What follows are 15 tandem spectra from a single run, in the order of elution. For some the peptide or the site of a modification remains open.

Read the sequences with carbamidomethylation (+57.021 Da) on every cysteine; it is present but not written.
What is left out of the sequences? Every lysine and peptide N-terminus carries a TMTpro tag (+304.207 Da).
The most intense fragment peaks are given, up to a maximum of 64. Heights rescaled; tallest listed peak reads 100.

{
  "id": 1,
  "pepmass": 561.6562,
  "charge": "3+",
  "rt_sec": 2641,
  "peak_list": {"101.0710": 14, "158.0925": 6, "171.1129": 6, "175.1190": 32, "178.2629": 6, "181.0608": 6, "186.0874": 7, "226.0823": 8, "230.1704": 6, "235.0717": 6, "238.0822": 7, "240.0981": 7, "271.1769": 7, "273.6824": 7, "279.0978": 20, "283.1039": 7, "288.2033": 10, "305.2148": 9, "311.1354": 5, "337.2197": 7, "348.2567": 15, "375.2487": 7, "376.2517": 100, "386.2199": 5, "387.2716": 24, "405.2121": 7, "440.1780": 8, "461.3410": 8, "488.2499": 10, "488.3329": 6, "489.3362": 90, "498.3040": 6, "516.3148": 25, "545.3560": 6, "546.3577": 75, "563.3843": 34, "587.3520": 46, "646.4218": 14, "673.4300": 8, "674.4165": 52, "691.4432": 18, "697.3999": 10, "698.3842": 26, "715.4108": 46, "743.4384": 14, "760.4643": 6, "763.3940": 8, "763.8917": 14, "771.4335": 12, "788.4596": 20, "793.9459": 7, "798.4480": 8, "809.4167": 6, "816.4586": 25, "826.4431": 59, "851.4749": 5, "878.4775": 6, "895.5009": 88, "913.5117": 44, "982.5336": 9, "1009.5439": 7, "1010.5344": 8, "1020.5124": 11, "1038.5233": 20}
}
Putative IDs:
- ALGQNPT[Dehydrated]QAEVLR (75%)
Explained peaks: 175.1190 (y1 +R), 288.2033 (y2 +L), 387.2716 (y3 +V), 516.3148 (y4 +E), 587.3520 (y5 +A), 715.4108 (y6 +Q), 798.4480 (y7 +T[Dehydrated]), 895.5009 (y8 +P), 1009.5439 (y9 +N), 376.2517 (b1 +A), 489.3362 (b2 +L), 546.3577 (b3 +G), 674.4165 (b4 +Q), 788.4596 (b5 +N), 158.0925 (y1-17), 271.1769 (y2-17), 498.3040 (y4-18), 697.3999 (y6-18), 698.3842 (y6-17), 878.4775 (y8-17), 771.4335 (b5-17), 348.2567 (a1), 461.3410 (a2), 646.4218 (a4), 760.4643 (a5), 171.1129 (LG internal), 186.0874 (GQ internal), 101.0710 (imm Q), 305.2148 (cleaved tag)

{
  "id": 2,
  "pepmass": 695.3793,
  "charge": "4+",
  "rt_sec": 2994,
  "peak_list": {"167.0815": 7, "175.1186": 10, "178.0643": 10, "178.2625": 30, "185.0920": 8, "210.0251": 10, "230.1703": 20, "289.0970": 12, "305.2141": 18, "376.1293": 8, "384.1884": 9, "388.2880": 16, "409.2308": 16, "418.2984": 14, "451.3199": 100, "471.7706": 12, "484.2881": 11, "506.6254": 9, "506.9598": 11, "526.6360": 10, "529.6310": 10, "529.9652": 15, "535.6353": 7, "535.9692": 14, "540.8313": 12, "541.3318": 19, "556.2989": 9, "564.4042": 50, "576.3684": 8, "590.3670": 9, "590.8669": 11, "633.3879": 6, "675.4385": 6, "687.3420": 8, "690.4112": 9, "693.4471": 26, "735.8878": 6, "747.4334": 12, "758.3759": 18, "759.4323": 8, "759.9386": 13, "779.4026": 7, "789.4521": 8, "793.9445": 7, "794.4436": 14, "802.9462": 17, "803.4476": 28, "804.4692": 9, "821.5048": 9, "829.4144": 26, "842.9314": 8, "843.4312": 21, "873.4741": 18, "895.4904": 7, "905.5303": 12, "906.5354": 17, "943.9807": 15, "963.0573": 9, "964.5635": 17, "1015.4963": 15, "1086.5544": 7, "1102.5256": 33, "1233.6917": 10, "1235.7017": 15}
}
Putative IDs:
- LGTGGGGS[Phospho]PDKSPSAQELK (90%)
- LGTGGGGSPDKS[Phospho]PSAQELK (5%)
The peaks do not settle the modification site.
Explained peaks under the best match: 451.3199 (y1 +K), 564.4042 (y2 +L), 693.4471 (y3 +E), 821.5048 (y4 +Q), 418.2984 (b1 +L), 576.3684 (b3 +GT), 633.3879 (b4 +G), 690.4112 (b5 +G), 747.4334 (b6 +G), 943.9807 (b14^2), 675.4385 (y3-18), 873.4741 (b8-98), 759.4323 (b11-98^2), 802.9462 (b12-98^2), 842.9314 (b12-18^2), 843.4312 (b12-17^2), 384.1884 (PSAQ internal), 305.2141 (cleaved tag), 759.9386 (b11-98^2 13C), 803.4476 (b12-98^2 13C)

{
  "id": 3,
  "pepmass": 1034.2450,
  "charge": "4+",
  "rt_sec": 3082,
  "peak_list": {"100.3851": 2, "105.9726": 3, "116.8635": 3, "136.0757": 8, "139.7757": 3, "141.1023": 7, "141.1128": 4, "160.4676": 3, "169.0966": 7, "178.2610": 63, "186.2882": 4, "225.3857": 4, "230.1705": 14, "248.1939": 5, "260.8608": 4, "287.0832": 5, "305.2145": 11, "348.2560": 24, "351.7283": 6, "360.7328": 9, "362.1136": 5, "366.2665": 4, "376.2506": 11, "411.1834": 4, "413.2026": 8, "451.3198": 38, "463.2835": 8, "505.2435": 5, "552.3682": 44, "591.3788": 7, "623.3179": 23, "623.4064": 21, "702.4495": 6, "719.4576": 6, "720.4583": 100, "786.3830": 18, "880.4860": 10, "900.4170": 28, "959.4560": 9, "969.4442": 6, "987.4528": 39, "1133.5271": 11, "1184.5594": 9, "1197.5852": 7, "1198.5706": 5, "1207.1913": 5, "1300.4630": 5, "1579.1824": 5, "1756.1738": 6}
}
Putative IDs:
- ASCYNSPLGCCSDGKTPSLDSEGSNCPATK isolated at M+1 (85%)
Explained peaks: 451.3198 (y1 +K), 552.3682 (y2 +T), 623.4064 (y3 +A), 720.4583 (y4 +P), 360.7328 (y4^2), 880.4860 (y5 +C), 376.2506 (b1 +A), 463.2835 (b2 +S), 623.3179 (b3 +C), 786.3830 (b4 +Y), 900.4170 (b5 +N), 987.4528 (b6 +S), 1197.5852 (b8 +PL), 1133.5271 (b15^2), 702.4495 (y4-18), 351.7283 (y4-18^2), 969.4442 (b6-18), 348.2560 (a1), 959.4560 (a6), 141.1023 (PA-28 internal), 169.0966 (PA internal), 362.1136 (SNC internal), 413.2026 (PSLD internal), 591.3788 (GKT internal), 136.0757 (imm Y), 305.2145 (cleaved tag)

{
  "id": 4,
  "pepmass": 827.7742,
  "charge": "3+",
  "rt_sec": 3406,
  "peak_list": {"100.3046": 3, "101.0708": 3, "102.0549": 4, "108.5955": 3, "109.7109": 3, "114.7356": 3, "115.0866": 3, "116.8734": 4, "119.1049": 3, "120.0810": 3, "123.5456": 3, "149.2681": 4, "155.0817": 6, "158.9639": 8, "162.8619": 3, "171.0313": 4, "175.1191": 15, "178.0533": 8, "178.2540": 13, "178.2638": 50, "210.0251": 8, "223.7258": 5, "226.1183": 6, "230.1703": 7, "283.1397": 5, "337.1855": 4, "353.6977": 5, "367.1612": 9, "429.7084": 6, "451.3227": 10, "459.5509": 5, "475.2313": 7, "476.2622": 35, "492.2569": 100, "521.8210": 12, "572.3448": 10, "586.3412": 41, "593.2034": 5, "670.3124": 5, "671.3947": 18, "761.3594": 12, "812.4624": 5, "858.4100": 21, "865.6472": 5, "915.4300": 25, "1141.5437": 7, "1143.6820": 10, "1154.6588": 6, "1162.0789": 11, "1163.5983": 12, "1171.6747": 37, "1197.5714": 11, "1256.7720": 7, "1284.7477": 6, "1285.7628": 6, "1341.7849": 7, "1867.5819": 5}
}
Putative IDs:
- RGLP[Oxidation]GALGEIGPQGPPGDP[Oxidation]GFR (35%)
Explained peaks: 175.1191 (y1 +R), 492.2569 (y4 +P[Oxidation]GF), 761.3594 (y7 +PGD), 858.4100 (y8 +P), 429.7084 (y8^2), 915.4300 (y9 +G), 1197.5714 (y12 +GPQ), 521.8210 (b8^2), 1171.6747 (b9 +E), 586.3412 (b9^2), 1284.7477 (b10 +I), 1341.7849 (b11 +G), 671.3947 (b11^2), 812.4624 (b14^2 +PQG), 475.2313 (y4-17), 1154.6588 (b9-17), 1143.6820 (a9), 1256.7720 (a10), 155.0817 (GP internal), 226.1183 (PQ internal), 283.1397 (GPQ internal), 367.1612 (PPGD internal), 101.0708 (imm Q), 102.0549 (imm E), 120.0810 (imm F)

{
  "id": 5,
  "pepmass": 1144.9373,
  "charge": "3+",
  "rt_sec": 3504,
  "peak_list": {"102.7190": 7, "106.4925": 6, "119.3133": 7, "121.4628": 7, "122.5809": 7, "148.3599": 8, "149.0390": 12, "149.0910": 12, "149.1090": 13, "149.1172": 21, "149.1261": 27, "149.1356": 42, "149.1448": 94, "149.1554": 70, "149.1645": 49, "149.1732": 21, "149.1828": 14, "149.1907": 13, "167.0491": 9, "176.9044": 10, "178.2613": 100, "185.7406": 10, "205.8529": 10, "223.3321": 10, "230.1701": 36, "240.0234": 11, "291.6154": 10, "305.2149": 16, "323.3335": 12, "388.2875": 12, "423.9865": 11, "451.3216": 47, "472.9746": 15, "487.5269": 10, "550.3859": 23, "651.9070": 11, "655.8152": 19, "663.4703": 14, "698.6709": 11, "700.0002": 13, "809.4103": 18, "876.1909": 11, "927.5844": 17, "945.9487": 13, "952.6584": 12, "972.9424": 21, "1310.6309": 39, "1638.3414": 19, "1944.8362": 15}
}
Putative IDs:
- FQNDRTEDEQFNDEKTYLVK isolated at M+1 (75%)
- FQNDRTEDEQFN[Deamidated]DEKTYLVK (10%)
A deamidated peptide is hard to tell from a heavier isotope of the unmodified one.
Explained peaks under the best match: 451.3216 (y1 +K), 550.3859 (y2 +V), 663.4703 (y3 +L), 927.5844 (y5 +TY), 809.4103 (b4), 1310.6309 (b8), 655.8152 (b8^2), 305.2149 (cleaved tag)

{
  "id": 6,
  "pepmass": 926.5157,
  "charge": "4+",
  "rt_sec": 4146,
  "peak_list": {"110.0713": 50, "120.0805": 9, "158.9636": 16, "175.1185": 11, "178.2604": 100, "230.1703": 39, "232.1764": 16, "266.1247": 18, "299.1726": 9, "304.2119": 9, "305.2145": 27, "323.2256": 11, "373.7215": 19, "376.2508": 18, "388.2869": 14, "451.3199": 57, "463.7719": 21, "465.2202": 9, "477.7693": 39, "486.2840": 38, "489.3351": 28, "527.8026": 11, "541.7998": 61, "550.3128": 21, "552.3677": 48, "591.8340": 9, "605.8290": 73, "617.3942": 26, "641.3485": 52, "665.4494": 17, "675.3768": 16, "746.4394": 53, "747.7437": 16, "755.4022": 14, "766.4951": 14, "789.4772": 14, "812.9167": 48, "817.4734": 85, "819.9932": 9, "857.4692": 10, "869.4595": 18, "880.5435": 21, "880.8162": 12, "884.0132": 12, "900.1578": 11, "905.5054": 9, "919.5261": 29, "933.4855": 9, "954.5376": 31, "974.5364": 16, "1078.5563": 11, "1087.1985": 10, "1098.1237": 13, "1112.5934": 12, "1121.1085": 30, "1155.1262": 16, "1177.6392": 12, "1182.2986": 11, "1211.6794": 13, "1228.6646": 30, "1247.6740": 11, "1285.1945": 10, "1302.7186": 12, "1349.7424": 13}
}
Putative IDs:
- ALQEAHQQALDDLQAEED[Dehydrated]KVNTLTK (40%)
- ALQEAHQQALDDLQAE[Dehydrated]EDKVNTLTK (25%)
- ALQEAHQQALDDLQAEE[Dehydrated]DKVNTLTK (25%)
The peaks do not settle the modification site.
Explained peaks under the best match: 451.3199 (y1 +K), 552.3677 (y2 +T), 665.4494 (y3 +L), 766.4951 (y4 +T), 880.5435 (y5 +N), 884.0132 (y10^2), 919.5261 (y11^2 +A), 1155.1262 (y15^2), 1211.6794 (y16^2 +L), 376.2508 (b1 +A), 489.3351 (b2 +L), 617.3942 (b3 +Q), 746.4394 (b4 +E), 817.4734 (b5 +A), 954.5376 (b6 +H), 477.7693 (b6^2), 541.7998 (b7^2 +Q), 605.8290 (b8^2 +Q), 641.3485 (b9^2 +A), 755.4022 (b11^2 +LD), 812.9167 (b12^2 +D), 869.4595 (b13^2 +L), 933.4855 (b14^2 +Q), 789.4772 (a5), 266.1247 (HQ internal), 465.2202 (AHQQ internal), 110.0713 (imm H), 305.2145 (cleaved tag)

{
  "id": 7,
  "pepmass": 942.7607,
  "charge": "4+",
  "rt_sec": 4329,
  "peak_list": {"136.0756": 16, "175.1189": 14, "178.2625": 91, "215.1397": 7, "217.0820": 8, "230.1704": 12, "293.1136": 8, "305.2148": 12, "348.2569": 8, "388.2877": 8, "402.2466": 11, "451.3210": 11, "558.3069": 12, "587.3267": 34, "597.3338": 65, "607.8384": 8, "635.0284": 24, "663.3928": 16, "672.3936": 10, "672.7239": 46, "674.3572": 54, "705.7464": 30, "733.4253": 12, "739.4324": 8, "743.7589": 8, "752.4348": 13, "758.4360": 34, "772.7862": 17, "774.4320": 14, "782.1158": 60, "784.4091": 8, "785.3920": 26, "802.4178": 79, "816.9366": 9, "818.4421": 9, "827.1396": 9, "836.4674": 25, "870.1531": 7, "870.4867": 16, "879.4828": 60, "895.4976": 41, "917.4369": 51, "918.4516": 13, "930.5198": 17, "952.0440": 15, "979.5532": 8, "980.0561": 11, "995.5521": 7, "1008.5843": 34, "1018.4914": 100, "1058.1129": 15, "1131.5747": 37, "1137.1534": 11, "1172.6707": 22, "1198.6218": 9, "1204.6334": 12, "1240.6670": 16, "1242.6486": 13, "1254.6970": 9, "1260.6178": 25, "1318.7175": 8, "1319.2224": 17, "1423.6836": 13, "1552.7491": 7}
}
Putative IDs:
- CLREEIHKDLLVTGAYEITDQSGGAGGLR isolated at M+1 (99%)
Explained peaks: 175.1189 (y1 +R), 402.2466 (y4 +GGL), 587.3267 (y7 +GGA), 674.3572 (y8 +S), 802.4178 (y9 +Q), 917.4369 (y10 +D), 1018.4914 (y11 +T), 1131.5747 (y12 +I), 1260.6178 (y13 +E), 1423.6836 (y14 +Y), 1242.6486 (b7), 895.4976 (b9^2 +KD), 597.3338 (b9^3), 952.0440 (b10^2 +L), 635.0284 (b10^3), 1008.5843 (b11^2 +L), 672.7239 (b11^3), 1058.1129 (b12^2 +V), 705.7464 (b12^3), 739.4324 (b13^3 +T), 1137.1534 (b14^2 +G), 758.4360 (b14^3), 1172.6707 (b15^2 +A), 782.1158 (b15^3), 836.4674 (b16^3 +Y), 1318.7175 (b17^2 +E), 879.4828 (b17^3), 784.4091 (y9-18), 785.3920 (y9-17), 215.1397 (IT internal), 217.0820 (TD internal), 293.1136 (YE internal), 136.0756 (imm Y), 305.2148 (cleaved tag), 1319.2224 (b17^2 13C)

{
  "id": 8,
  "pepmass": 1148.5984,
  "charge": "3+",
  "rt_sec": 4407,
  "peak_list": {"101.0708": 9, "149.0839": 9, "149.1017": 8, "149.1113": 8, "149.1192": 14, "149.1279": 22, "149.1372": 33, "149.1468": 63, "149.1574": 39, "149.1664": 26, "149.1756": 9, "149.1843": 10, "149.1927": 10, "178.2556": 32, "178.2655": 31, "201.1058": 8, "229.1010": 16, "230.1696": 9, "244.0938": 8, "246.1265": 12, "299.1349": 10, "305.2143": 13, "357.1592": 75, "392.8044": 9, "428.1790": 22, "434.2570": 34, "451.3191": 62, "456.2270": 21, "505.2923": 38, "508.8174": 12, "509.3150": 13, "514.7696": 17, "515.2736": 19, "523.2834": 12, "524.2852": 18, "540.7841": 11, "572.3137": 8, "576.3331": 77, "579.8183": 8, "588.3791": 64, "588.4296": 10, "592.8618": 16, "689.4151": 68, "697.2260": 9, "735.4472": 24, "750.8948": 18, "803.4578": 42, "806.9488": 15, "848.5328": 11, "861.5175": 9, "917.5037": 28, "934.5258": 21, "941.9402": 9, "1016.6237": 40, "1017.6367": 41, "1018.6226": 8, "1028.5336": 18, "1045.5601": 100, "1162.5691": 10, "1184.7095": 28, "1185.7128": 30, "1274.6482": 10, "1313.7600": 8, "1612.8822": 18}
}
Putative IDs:
- EAALNNQPMQVMAEPSN[Deamidated]EPAPALFHK (70%)
- EAALNNQPMQVMAEPSNEPAPALFHK isolated at M+1 (20%)
A deamidated peptide is hard to tell from a heavier isotope of the unmodified one.
Explained peaks under the best match: 451.3191 (y1 +K), 588.3791 (y2 +H), 735.4472 (y3 +F), 848.5328 (y4 +L), 1016.6237 (y6 +PA), 508.8174 (y6^2), 1184.7095 (y8 +PA), 592.8618 (y8^2), 1313.7600 (y9 +E), 1612.8822 (y12 +PSN[Deamidated]), 434.2570 (b1 +E), 505.2923 (b2 +A), 576.3331 (b3 +A), 689.4151 (b4 +L), 803.4578 (b5 +N), 917.5037 (b6 +N), 1045.5601 (b7 +Q), 1028.5336 (b7-17), 201.1058 (PM-28 internal), 229.1010 (PM internal), 357.1592 (QPM internal), 456.2270 (PMQV internal), 101.0708 (imm Q), 305.2143 (cleaved tag), 509.3150 (y6^2 13C), 1185.7128 (y8 13C)

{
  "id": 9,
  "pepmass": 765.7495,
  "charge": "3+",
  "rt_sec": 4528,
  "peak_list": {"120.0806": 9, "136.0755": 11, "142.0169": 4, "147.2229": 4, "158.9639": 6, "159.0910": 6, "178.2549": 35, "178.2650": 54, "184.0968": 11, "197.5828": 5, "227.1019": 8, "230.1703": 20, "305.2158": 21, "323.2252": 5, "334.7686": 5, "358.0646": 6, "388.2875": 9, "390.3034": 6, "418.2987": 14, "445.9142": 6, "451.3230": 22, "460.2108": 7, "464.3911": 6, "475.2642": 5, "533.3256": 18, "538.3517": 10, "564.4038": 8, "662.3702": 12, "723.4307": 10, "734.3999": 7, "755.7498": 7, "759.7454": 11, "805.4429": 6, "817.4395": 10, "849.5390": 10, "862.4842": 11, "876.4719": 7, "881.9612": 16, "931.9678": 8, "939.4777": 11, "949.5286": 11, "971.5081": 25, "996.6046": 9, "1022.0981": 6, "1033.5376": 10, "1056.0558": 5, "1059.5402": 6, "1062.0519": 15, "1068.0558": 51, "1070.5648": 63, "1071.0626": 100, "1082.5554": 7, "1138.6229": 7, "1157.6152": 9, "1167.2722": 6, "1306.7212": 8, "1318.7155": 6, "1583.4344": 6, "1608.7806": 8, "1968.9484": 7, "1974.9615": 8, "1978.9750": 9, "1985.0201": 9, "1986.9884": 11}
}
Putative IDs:
- IDELSLYSVPEGQSK + a sodium ion in place of a proton (+21.982 Da) (site open) (90%)
Explained peaks: 451.3230 (y1 +K), 538.3517 (y2 +S), 723.4307 (y4 +GQ), 971.5081 (y6 +PE[Cation:Na]), 1157.6152 (y8 +SV), 817.4395 (y12^2), 881.9612 (y13^2 +E), 939.4777 (y14^2 +D), 418.2987 (b1 +I), 533.3256 (b2 +D), 662.3702 (b3 +E), 862.4842 (b5 +LS), 1138.6229 (b7 +LY), 1306.7212 (b9-18), 390.3034 (a1), 759.7454 (precursor-18^3), 136.0755 (imm Y), 305.2158 (cleaved tag)

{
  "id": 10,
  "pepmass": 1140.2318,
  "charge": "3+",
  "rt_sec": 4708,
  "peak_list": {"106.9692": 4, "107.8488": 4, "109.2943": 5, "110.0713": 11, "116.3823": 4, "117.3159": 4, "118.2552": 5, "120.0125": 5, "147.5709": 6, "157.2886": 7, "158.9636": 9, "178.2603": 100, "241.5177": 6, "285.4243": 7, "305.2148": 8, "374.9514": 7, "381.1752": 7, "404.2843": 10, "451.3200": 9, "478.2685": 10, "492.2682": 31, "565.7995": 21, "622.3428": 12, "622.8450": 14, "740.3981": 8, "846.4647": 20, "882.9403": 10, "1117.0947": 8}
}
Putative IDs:
- VVNNDHFLYWGDITQNGEDGVECK isolated at M+1 (85%)
Explained peaks: 451.3200 (y1 +K), 740.3981 (y3 +EC), 404.2843 (b1 +V), 846.4647 (b5), 492.2682 (b6^2 +H), 565.7995 (b7^2 +F), 622.3428 (b8^2 +L), 882.9403 (b12^2), 110.0713 (imm H), 305.2148 (cleaved tag), 622.8450 (b8^2 13C)

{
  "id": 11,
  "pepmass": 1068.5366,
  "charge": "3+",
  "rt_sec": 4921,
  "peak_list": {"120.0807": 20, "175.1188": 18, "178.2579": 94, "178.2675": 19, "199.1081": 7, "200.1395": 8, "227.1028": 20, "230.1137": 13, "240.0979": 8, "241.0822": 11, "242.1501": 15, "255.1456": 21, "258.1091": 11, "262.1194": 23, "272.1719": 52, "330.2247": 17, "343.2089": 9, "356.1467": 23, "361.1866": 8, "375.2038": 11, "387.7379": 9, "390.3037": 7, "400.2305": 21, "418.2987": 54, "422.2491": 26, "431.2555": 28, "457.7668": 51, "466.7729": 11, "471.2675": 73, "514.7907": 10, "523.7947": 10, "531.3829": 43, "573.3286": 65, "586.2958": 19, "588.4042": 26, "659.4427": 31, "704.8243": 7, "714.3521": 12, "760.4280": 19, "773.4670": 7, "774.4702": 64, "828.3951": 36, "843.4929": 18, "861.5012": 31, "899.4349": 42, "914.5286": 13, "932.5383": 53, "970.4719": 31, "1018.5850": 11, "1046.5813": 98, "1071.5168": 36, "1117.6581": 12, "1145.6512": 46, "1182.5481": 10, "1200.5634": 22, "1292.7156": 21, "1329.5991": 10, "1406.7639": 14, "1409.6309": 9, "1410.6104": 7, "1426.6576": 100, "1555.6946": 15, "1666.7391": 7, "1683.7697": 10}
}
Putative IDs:
- LLGADSANVFNIQEPEETAANQDAGAPR isolated at M+1 (98%)
Explained peaks: 175.1188 (y1 +R), 272.1719 (y2 +P), 343.2089 (y3 +A), 400.2305 (y4 +G), 471.2675 (y5 +A), 586.2958 (y6 +D), 714.3521 (y7 +Q), 828.3951 (y8 +N), 899.4349 (y9 +A), 970.4719 (y10 +A), 1071.5168 (y11 +T), 1200.5634 (y12 +E), 1329.5991 (y13 +E), 1426.6576 (y14 +P), 1555.6946 (y15 +E), 1683.7697 (y16 +Q), 418.2987 (b1 +L), 531.3829 (b2 +L), 588.4042 (b3 +G), 659.4427 (b4 +A), 774.4702 (b5 +D), 861.5012 (b6 +S), 932.5383 (b7 +A), 1046.5813 (b8 +N), 1145.6512 (b9 +V), 1292.7156 (b10 +F), 1406.7639 (b11 +N), 255.1456 (y2-17), 1182.5481 (y12-18), 1409.6309 (y14-17), 704.8243 (y14-18^2), 1666.7391 (y16-17), 843.4929 (b6-18), 914.5286 (b7-18), 390.3037 (a1), 1018.5850 (a8), 1117.6581 (a9), 199.1081 (EP-28 internal), 227.1028 (EP internal), 230.1137 (QE-28 internal), 240.0979 (QE-18 internal), 242.1501 (IQ internal), 258.1091 (QE internal), 262.1194 (FN internal), 356.1467 (EPE internal), 361.1866 (NVF internal), 375.2038 (FNI internal), 120.0807 (imm F)

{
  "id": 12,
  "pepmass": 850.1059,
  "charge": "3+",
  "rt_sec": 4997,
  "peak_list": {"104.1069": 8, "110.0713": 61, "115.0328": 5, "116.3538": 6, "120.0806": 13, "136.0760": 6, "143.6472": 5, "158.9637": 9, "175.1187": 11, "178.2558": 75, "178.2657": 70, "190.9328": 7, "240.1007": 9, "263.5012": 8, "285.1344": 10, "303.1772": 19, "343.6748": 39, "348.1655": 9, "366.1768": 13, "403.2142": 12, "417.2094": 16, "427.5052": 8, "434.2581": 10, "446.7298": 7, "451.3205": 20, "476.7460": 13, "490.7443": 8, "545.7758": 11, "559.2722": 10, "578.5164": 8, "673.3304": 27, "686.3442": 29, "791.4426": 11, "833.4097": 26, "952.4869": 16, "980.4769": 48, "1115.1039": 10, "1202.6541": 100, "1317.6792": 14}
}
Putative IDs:
- EHDFFHLDPTNVVLFEQR isolated at M+1 (99%)
Explained peaks: 175.1187 (y1 +R), 303.1772 (y2 +Q), 791.4426 (y6), 1202.6541 (y10), 1317.6792 (y11 +D), 434.2581 (b1 +E), 686.3442 (b3 +HD), 343.6748 (b3^2), 833.4097 (b4 +F), 417.2094 (b4^2), 980.4769 (b5 +F), 490.7443 (b5^2), 559.2722 (b6^2 +H), 673.3304 (b8^2 +LD), 952.4869 (a5), 285.1344 (FH internal), 366.1768 (HLD internal), 110.0713 (imm H), 120.0806 (imm F)

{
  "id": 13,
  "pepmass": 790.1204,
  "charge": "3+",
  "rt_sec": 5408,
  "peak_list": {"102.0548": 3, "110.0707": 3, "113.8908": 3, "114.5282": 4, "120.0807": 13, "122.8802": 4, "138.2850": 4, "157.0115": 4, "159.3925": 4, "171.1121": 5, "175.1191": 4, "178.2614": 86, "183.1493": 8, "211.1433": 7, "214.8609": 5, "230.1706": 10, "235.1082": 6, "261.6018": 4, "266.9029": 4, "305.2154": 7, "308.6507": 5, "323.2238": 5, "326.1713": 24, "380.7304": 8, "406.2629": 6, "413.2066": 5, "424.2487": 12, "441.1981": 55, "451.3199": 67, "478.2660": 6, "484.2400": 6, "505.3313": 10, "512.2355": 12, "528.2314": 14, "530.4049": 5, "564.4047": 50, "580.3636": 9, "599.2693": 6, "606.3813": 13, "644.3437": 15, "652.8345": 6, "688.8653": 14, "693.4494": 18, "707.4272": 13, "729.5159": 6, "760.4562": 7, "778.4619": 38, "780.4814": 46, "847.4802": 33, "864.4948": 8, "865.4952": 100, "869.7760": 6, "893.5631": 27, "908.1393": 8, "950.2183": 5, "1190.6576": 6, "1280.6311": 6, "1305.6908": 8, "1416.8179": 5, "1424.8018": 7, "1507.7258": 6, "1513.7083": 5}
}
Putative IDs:
- TVTTASPLDDAVLSELK (99%)
Explained peaks: 451.3199 (y1 +K), 564.4047 (y2 +L), 693.4494 (y3 +E), 780.4814 (y4 +S), 893.5631 (y5 +L), 406.2629 (b1 +T), 505.3313 (b2 +V), 606.3813 (b3 +T), 707.4272 (b4 +T), 778.4619 (b5 +A), 865.4952 (b6 +S), 1190.6576 (b9 +PLD), 1305.6908 (b10 +D), 760.4562 (b5-18), 847.4802 (b6-18), 171.1121 (AV internal), 183.1493 (PL-28 internal), 211.1433 (PL internal), 326.1713 (PLD internal), 413.2066 (SPLD internal), 441.1981 (PLDD internal), 512.2355 (PLDDA internal), 102.0548 (imm E), 305.2154 (cleaved tag)

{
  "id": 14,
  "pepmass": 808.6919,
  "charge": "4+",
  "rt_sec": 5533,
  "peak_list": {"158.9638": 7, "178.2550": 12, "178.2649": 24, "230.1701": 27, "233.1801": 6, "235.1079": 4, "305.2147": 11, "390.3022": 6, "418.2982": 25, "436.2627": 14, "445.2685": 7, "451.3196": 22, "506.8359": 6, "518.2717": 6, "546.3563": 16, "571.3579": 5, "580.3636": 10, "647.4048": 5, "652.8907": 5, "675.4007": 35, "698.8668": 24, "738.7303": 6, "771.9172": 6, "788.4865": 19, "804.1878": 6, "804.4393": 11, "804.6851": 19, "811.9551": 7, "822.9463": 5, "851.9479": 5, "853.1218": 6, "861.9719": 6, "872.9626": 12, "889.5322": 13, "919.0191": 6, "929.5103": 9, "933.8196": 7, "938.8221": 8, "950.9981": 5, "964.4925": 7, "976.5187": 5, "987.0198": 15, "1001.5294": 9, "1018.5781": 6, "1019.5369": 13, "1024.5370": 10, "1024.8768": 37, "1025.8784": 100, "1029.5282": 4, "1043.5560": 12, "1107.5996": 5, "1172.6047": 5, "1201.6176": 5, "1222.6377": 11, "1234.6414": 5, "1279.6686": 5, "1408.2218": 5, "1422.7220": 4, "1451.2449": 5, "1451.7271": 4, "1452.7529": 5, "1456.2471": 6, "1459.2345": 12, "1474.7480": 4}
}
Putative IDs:
- IQEITEQLDITTSEYEKEK + a sodium ion in place of a proton (+21.982 Da) (site open) (90%)
Explained peaks: 451.3196 (y1 +K), 580.3636 (y2 +E), 506.8359 (y3^2 +K), 571.3579 (y4^2 +E), 652.8907 (y5^2 +Y), 771.9172 (y7^2 +SE[Cation:Na]), 872.9626 (y9^2 +TT), 929.5103 (y10^2 +I), 987.0198 (y11^2 +D), 1043.5560 (y12^2 +L), 1107.5996 (y13^2 +Q), 738.7303 (y13^3), 1222.6377 (y15^2 +TE), 853.1218 (y16^3 +I), 938.8221 (y18^3 +QE), 418.2982 (b1 +I), 546.3563 (b2 +Q), 675.4007 (b3 +E), 788.4865 (b4 +I), 889.5322 (b5 +T), 1018.5781 (b6 +E), 390.3022 (a1), 647.4048 (a3), 804.1878 (precursor-18^4), 804.4393 (precursor-17^4), 305.2147 (cleaved tag), 804.6851 (precursor-17^4 13C)

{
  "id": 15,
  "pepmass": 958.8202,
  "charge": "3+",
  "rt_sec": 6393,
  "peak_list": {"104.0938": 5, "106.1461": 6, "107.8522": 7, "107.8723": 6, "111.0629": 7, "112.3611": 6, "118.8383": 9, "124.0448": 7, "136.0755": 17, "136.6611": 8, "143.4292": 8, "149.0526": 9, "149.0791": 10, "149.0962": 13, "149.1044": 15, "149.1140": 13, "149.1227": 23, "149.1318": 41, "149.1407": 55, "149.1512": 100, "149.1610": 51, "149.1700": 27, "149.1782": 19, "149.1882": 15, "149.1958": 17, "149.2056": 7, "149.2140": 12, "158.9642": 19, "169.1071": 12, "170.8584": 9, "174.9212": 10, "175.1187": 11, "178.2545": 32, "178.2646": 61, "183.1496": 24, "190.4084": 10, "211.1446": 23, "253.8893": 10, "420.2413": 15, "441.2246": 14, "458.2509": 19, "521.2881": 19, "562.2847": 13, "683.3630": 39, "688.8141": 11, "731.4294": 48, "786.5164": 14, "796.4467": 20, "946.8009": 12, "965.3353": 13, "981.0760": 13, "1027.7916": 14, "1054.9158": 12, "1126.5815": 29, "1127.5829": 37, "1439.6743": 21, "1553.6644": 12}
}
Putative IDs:
- DTPIYNDEADPLVGWSLPQPWR isolated at M+1 (90%)
Explained peaks: 175.1187 (y1 +R), 458.2509 (y3 +PW), 683.3630 (y5 +PQ), 796.4467 (y6 +L), 1126.5815 (y9 +GWS), 420.2413 (b1 +D), 521.2881 (b2 +T), 731.4294 (b4 +PI), 441.2246 (y3-17), 136.0755 (imm Y), 1127.5829 (y9 13C)

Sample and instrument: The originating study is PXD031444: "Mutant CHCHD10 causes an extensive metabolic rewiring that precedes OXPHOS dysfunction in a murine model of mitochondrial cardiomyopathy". Sample species: Mus musculus. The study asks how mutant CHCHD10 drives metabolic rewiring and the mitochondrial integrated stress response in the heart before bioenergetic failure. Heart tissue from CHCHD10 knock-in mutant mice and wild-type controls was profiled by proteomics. Recorded for this sample: material: heart. Cleavage enzyme: trypsin. Precursors were fragmented using HCD; instrument: Orbitrap Fusion Lumos.